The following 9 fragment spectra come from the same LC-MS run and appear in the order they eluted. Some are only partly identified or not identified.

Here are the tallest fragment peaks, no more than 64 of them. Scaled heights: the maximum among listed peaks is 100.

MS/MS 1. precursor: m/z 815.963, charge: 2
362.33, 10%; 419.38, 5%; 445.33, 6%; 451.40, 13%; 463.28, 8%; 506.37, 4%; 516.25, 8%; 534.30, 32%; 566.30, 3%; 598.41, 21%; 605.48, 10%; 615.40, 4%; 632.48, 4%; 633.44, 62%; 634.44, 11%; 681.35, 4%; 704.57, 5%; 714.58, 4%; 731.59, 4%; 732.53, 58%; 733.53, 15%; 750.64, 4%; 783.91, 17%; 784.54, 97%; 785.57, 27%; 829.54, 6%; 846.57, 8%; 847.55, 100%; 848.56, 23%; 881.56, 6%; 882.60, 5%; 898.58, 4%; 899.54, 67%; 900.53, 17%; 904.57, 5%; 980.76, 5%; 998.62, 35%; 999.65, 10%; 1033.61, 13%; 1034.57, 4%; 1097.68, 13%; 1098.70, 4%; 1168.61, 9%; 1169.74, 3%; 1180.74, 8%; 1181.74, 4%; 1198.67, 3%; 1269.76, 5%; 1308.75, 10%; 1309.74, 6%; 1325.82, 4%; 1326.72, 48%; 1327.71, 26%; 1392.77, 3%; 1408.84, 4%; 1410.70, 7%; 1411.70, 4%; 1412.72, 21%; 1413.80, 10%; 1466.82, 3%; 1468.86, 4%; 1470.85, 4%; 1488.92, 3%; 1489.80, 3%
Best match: [iTRAQ8plex]-GTAVVN[Deamidated]GEFK[iTRAQ8plex]
Reliability: 98%
Competing matches: none
PTMs: an iTRAQ 8-plex tag on the N-terminus, deamidation on N6 and an iTRAQ 8-plex tag on K10
Formula: C59[13C]14H119N17[15N]2O22
Calculated monoisotopic mass: 1629.9187 Da
Share of listed intensity explained: 76%
Fragment assignments:
mz,ion
362.33,b1+
445.33,b2-H2O+
451.40,y1+
463.28,b2+
506.37,a3+
516.25,b3-H2O+
534.30,b3+
598.41,y2+
605.48,a4+
615.40,b4-H2O+
633.44,b4+
634.44,b4+ isotope
704.57,a5+
714.58,b5-H2O+
732.53,b5+
733.53,b5+ isotope
784.54,y4+
785.57,y4+ isotope
829.54,b6-H2O+
847.55,b6+
848.56,b6+ isotope
881.56,y5-H2O+
899.54,y5+
900.53,y5+ isotope
904.57,b7+
998.62,y6+
999.65,y6+ isotope
1033.61,b8+
1034.57,b8+ isotope
1097.68,y7+
1098.70,y7+ isotope
1168.61,y8+
1169.74,y8+ isotope
1180.74,b9+
1181.74,b9+ isotope
1269.76,y9+

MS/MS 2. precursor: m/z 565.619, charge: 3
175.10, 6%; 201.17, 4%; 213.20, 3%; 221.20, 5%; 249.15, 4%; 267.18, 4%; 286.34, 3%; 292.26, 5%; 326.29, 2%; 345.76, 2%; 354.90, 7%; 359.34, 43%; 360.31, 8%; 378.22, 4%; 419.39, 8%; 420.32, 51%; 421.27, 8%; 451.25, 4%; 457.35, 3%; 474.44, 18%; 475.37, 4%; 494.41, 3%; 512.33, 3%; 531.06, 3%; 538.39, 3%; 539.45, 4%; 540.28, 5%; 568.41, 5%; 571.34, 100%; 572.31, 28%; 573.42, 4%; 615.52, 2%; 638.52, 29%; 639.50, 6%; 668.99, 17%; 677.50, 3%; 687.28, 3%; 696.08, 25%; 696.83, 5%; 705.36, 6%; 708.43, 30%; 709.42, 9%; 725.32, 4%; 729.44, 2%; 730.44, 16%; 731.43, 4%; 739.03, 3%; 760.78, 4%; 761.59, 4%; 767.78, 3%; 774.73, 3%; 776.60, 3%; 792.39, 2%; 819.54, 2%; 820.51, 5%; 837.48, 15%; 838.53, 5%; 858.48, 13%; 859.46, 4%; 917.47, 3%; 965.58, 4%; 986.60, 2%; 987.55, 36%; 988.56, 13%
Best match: [iTRAQ8plex]-N[Deamidated]FYQEHPDLAR
Reliability: 98%
Competing matches: none
PTMs: an iTRAQ 8-plex tag on the N-terminus and deamidation on N1
Formula: C69[13C]7H111N20[15N]O23
Calculated monoisotopic mass: 1693.8367 Da
Share of listed intensity explained: 75%
Fragment assignments:
mz,ion
175.10,y1+
286.34,y5++
354.90,y6++
359.34,y3+
360.31,y3+ isotope
419.39,y7++
420.32,b1+
421.27,b1+ isotope
474.44,y4+ or y8-H2O++
539.45,a2+
571.34,y5+
572.31,y5+ isotope
638.52,y10++
668.99,b8++
708.43,y6+
709.42,y6+ isotope
730.44,b3+
731.43,b3+ isotope
837.48,y7+
838.53,y7+ isotope
858.48,b4+
859.46,b4+ isotope
965.58,y8+
987.55,b5+
988.56,b5+ isotope

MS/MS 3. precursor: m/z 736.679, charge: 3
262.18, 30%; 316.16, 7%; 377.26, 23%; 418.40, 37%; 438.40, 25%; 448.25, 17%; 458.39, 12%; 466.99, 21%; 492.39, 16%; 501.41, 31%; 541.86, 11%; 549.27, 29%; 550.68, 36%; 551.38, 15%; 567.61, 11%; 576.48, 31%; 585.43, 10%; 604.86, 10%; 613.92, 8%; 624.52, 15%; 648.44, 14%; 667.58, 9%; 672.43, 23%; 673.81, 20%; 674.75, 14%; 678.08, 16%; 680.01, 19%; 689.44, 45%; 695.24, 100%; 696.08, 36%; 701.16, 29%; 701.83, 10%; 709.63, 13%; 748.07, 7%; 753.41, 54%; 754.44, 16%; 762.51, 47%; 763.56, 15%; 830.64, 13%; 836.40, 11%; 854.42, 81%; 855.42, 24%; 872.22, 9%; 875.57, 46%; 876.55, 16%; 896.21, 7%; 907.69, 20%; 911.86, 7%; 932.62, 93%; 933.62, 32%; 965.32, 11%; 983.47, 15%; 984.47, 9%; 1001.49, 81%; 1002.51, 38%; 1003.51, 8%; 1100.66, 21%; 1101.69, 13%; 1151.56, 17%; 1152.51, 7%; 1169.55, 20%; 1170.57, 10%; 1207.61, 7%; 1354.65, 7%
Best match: [iTRAQ8plex]-ITENIGC[Carbamidomethyl]VM[Dioxidation]TGM[Oxidation]TADSR
Reliability: 90%
Competing matches: none
PTMs: an iTRAQ 8-plex tag on the N-terminus, carbamidomethylation on C7, dioxidation on M9 and oxidation on M12
Formula: C80[13C]7H150N25[15N]O34S3
Calculated monoisotopic mass: 2207.0175 Da
Share of listed intensity explained: 47%
Fragment assignments:
mz,ion
262.18,y2+
377.26,y3+
418.40,b1+
448.25,y4+
466.99,b6++
501.41,b2-H2O+
549.27,y5+
648.44,b3+
667.58,y12++
678.08,b9++
748.07,b11-H2O++
753.41,y7+
754.44,y7+ isotope
762.51,b4+
763.56,b4+ isotope
830.64,b12++
836.40,y8-H2O+ or y15-H2O++
854.42,y8+
855.42,y8+ isotope
875.57,b5+
876.55,b5+ isotope
896.21,y16++
907.69,b14-H2O++
932.62,b6+
933.62,b6+ isotope
1354.65,b9+

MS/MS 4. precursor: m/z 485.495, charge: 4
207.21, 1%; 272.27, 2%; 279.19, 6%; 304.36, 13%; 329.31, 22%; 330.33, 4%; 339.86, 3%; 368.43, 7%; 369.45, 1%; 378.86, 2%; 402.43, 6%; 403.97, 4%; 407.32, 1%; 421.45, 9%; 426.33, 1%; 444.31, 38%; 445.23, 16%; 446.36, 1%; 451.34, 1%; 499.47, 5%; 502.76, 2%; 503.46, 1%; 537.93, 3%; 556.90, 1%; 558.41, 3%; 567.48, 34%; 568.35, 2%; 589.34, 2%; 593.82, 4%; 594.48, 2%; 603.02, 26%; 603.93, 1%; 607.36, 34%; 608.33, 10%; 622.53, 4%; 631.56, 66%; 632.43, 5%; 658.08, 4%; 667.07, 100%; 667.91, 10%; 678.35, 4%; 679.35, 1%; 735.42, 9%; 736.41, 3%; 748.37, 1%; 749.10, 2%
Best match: [iTRAQ8plex]-IFRD[Dehydrated]GEEAGAYDGPR
Reliability: 50%
Competing matches: [iTRAQ8plex]-IFRDGE[Dehydrated]EAGAYDGPR 30%
Fragment assignments, taking the likeliest candidate:
mz,ion
272.27,y2+
304.36,y5++
329.31,y3+
339.86,y6++
368.43,y7++
403.97,y8++
444.31,y4+
445.23,y4+ isotope
558.41,b7-H2O++
567.48,b7++
589.34,y5-H2O+
603.02,b8++
607.36,y5+
608.33,y5+ isotope
631.56,b9++
667.07,b10++
678.35,y6+
679.35,y6+ isotope
735.42,y7+
736.41,y7+ isotope

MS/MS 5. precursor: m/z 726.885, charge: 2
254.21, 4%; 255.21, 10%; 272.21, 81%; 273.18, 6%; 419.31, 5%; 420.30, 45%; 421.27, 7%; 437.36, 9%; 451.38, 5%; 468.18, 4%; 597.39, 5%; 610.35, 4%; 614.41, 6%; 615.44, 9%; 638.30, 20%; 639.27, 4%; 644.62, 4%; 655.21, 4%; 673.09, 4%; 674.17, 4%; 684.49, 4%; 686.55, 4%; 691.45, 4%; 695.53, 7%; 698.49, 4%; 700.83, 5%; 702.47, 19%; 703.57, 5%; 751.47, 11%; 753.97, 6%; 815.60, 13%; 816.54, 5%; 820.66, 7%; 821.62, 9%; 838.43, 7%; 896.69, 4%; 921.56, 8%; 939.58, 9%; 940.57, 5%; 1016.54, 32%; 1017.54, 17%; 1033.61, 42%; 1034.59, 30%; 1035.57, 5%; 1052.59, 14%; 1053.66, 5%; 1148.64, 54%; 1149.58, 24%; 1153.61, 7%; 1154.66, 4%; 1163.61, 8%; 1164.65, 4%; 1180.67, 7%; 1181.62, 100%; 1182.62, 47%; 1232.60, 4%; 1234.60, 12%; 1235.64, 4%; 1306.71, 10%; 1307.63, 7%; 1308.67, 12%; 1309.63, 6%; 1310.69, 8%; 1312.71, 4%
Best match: [iTRAQ8plex]-DW[Dioxidation]LSTLEPR
Reliability: 90%
Competing matches: none
PTMs: an iTRAQ 8-plex tag on the N-terminus and dioxidation on W2
Formula: C57[13C]7H101N16[15N]O21
Calculated monoisotopic mass: 1451.7563 Da
Share of listed intensity explained: 64%
Fragment assignments:
mz,ion
254.21,y2-H2O+
255.21,y2-NH3+
272.21,y2+
420.30,b1+
421.27,b1+ isotope
597.39,y5-H2O+
610.35,a2+
615.44,y5+
638.30,b2+
639.27,b2+ isotope
684.49,y6-H2O+
702.47,y6+
703.57,y6+ isotope
751.47,b3+
815.60,y7+
816.54,y7+ isotope
838.43,b4+
921.56,b5-H2O+
939.58,b5+
940.57,b5+ isotope
1016.54,y8-NH3+
1017.54,y8-NH3+ isotope
1033.61,y8+
1052.59,b6+
1053.66,b6+ isotope
1163.61,b7-H2O+
1181.62,b7+
1182.62,b7+ isotope

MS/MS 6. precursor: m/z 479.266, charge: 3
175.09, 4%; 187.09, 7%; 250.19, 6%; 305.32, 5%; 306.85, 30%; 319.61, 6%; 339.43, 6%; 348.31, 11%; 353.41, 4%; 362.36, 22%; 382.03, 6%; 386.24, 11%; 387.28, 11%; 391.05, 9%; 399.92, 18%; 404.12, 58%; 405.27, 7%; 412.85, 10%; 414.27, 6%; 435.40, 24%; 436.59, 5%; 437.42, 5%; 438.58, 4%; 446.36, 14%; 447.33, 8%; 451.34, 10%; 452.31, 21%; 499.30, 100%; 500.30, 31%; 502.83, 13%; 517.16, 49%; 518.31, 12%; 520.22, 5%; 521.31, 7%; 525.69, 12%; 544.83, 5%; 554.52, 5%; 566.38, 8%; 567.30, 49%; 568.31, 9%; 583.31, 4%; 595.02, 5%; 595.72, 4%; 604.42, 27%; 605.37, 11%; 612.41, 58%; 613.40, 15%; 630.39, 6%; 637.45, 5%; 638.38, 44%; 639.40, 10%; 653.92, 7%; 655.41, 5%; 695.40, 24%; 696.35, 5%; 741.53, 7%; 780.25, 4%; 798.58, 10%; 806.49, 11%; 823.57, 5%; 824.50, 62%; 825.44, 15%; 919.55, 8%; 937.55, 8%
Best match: [iTRAQ8plex]-FDAGELIT[Dehydrated]QR
Reliability: 30%
Competing matches: [iTRAQ8plex]-FDAGE[Dehydrated]LITQR 10%
Fragment assignments, taking the likeliest candidate:
mz,ion
175.09,y1+
250.19,y4++
306.85,y5++
362.36,y6-H2O++
386.24,y3+
399.92,y7++
412.85,b5++
435.40,y8++
452.31,b1+
499.30,y4+
500.30,y4+ isotope
525.69,b7++
567.30,b2+ or b8++
612.41,y5+
613.40,y5+ isotope
638.38,b3+
639.40,b3+ isotope
695.40,b4+
696.35,b4+ isotope
741.53,y6+
798.58,y7+
824.50,b5+
825.44,b5+ isotope
919.55,b6-H2O+
937.55,b6+

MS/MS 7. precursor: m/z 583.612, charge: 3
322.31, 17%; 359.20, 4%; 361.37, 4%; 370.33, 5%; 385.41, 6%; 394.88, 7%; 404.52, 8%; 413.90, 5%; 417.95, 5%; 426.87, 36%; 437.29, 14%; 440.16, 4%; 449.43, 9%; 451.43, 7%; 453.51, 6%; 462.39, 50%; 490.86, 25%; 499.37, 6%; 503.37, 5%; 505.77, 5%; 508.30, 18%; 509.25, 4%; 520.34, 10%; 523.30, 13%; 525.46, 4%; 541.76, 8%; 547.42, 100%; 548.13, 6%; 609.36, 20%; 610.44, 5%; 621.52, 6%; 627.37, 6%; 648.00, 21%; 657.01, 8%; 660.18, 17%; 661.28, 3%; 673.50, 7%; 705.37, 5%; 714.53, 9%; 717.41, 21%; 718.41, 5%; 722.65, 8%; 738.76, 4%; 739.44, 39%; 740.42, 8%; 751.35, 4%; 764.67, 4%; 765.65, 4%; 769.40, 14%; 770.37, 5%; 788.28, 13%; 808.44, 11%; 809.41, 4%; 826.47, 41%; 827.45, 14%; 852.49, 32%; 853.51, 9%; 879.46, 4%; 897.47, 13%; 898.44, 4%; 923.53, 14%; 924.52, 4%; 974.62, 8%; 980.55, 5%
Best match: [iTRAQ8plex]-W[Dioxidation]SELAGC[Carbamidomethyl]TADFR
Reliability: 90%
Competing matches: none
PTMs: an iTRAQ 8-plex tag on the N-terminus, dioxidation on W1 and carbamidomethylation on C7
Formula: C68[13C]7H113N20[15N]O25S
Calculated monoisotopic mass: 1747.8142 Da
Share of listed intensity explained: 63%
Fragment assignments:
mz,ion
322.31,y2+
385.41,y6++
413.90,y7++
426.87,b4++
437.29,y3+
449.43,y8++
462.39,b5++
490.86,b6++
505.77,y9++
508.30,y4+
509.25,y4+ isotope
523.30,b1+
609.36,y5+
648.00,b9-H2O++
657.01,b9++
714.53,b10++
739.44,b3+
740.42,b3+ isotope
751.35,y6-H2O+
769.40,y6+
770.37,y6+ isotope
788.28,b11++
808.44,y7-H2O+
826.47,y7+
827.45,y7+ isotope
852.49,b4+
853.51,b4+ isotope
879.46,y8-H2O+
897.47,y8+
898.44,y8+ isotope
923.53,b5+
924.52,b5+ isotope
980.55,b6+

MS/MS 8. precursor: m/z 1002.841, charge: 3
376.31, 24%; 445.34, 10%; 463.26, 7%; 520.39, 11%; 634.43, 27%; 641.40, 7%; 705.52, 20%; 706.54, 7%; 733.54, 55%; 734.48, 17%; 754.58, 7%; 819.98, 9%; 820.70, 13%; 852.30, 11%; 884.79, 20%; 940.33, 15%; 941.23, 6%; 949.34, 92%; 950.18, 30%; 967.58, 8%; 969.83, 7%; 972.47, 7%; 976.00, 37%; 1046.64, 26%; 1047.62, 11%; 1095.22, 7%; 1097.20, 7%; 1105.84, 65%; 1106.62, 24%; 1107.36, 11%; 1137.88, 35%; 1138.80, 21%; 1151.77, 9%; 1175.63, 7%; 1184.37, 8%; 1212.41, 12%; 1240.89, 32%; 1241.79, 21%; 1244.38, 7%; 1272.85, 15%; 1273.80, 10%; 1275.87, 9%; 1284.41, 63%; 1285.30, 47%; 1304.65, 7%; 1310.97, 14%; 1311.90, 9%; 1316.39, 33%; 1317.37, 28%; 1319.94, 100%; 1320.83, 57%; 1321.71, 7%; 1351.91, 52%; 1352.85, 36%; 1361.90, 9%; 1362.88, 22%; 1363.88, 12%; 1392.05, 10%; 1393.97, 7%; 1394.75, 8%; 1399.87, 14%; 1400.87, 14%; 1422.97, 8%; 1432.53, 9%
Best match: [iTRAQ8plex]-ASGGGVPTDEEQATGLEREIM[Oxidation]IAAQR
Reliability: 99%
Competing matches: none
PTMs: an iTRAQ 8-plex tag on the N-terminus and oxidation on M21
Formula: C117[13C]7H208N37[15N]O46S
Calculated monoisotopic mass: 3005.5031 Da
Share of listed intensity explained: 25%
Fragment assignments:
mz,ion
376.31,b1+
445.34,y4+
463.26,b2+
520.39,b3+
634.43,b5+
705.52,y6+ or a6+
733.54,b6+
734.48,b6+ isotope
852.30,y15++
1046.64,b9+
1047.62,b9+ isotope
1095.22,b19++
1137.88,y20++
1151.77,b20++
1175.63,b10+
1244.38,y23++
1272.85,y24++ or b22-H2O++
1304.65,b11+
1316.39,y25++

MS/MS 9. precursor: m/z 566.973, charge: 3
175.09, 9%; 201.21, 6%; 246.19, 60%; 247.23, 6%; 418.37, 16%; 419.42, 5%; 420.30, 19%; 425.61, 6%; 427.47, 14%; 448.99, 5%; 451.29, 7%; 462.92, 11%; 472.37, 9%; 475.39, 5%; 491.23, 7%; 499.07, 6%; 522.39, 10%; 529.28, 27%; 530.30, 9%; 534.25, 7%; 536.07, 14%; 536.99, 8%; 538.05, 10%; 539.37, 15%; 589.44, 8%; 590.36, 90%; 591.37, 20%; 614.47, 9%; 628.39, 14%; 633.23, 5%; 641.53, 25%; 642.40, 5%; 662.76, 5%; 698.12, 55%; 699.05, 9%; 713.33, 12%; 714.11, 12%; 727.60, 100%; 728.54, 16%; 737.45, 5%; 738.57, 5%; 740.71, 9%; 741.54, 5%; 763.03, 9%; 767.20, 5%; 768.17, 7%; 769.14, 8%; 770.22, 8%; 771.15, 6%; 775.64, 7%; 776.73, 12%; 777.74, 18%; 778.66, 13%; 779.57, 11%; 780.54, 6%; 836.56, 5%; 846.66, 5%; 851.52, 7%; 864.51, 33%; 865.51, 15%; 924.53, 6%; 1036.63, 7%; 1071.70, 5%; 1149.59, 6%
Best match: no peptide assigned

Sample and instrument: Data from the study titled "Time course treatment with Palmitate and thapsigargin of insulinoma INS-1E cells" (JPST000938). Taxonomy: Rattus rattus. Conditions of this sample: material: INS-1E insulinoma cells; strain: INS-1E. The proteins underwent trypsin digestion. MS2 spectra: CID, acquired on LTQ Orbitrap Velos. Fragment tolerance: 0.5 m/z.